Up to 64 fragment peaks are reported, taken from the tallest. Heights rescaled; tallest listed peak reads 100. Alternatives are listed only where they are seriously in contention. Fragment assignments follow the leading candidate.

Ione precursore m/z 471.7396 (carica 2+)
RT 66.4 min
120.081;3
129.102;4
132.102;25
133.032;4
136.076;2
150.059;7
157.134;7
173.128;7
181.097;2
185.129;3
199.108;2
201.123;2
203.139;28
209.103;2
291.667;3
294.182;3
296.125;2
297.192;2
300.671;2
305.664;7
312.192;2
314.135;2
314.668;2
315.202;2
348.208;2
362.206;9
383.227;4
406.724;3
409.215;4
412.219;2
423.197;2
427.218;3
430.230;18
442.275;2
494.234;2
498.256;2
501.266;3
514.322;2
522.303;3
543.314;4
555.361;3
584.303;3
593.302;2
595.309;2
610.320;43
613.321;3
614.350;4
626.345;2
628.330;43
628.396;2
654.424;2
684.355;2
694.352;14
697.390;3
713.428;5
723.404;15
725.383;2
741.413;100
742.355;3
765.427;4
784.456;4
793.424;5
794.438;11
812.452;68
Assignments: 150.059 -> y1; 173.128 -> a2; 201.123 -> b2; 409.215 -> b4; 522.303 -> b5; 694.352 -> b7; 742.355 -> y7; 765.427 -> a8; 793.424 -> b8
Possible peptides: {"SIAHIGDVM": 0.90}
Chemical formula: C40H67N11O13S; Matched intensity: 9%; Bond coverage: 5 of 8; Protein's organism: Homo sapiens

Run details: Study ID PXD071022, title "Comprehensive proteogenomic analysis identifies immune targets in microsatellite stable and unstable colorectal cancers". Organism of origin: Homo sapiens. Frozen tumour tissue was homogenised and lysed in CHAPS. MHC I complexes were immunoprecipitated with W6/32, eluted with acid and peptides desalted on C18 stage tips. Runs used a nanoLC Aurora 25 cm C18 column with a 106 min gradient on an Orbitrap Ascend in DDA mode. Experimental condition: material: primary tumor tissue (colon); clinical group: gastrointestinal stromal tumor; extract: HLA class I peptides (W6/32 immunoprecipitation). Protease treatment was omitted before the peptides were measured. The peptides were measured on Orbitrap Ascend.